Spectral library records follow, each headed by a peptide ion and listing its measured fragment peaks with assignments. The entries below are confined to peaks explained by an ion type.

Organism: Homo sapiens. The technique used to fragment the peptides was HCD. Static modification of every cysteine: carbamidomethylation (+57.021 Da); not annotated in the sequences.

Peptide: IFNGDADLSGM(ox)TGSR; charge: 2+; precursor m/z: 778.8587
120.081,66(immonium F) 175.119,12(y1) 233.165,100(a2) 261.159,54(b2)
319.175,9(y3) 375.206,11(b3) 420.226,8(y4) 624.275,21(y6)
711.308,48(y7) 824.389,32(y8) 875.419,15(y9-64) 939.418,34(y9)
1010.455,32(y10) 1118.506,17(y12-64)
Probability: 99%